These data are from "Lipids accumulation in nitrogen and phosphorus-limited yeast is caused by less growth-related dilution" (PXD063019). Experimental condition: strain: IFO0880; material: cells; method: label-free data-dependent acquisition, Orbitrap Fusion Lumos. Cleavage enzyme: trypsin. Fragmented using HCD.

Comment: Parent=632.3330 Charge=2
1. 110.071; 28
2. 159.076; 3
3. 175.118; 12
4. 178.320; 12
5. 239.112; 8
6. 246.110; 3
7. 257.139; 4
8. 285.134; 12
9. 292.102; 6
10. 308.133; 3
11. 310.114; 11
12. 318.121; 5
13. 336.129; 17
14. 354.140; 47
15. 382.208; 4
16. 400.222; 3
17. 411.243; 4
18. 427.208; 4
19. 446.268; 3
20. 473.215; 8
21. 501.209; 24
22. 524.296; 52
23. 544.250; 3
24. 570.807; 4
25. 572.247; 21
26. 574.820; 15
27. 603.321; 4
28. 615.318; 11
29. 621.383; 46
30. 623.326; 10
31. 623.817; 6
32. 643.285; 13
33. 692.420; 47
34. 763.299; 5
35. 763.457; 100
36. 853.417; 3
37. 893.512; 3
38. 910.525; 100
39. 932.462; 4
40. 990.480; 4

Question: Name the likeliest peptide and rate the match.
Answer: DTHFAAPIHVR 99%

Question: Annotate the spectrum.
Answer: 910.525 y8, 763.457 y7, 524.296 y9++, 354.140 b3, 692.420 y6, 621.383 y5, 110.071 immonium H, 501.209 b4, 572.247 b5, 336.129 b3-H2O, 574.820 y10++, 643.285 b6, 175.118 y1, 285.134 internal HF, 623.326 precursor-H2O++, 473.215 a4, 239.112 internal TH, 623.817 precursor-NH3++, 257.139 internal HF-CO, 990.480 b9, 411.243 y3, 427.208 internal HFAA, 544.250 a5, 853.417 b8

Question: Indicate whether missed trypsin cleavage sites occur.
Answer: Zero.

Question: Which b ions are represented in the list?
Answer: b3, b4, b5, b6, b8 and b9.

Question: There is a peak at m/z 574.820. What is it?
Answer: The signal at m/z 574.820 is annotated y10++: the last 10 residues (THFAAPIHVR), charge 2+.

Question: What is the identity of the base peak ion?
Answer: What appears at m/z 910.525 is y8, namely the last 8 residues (FAAPIHVR), charge 1+.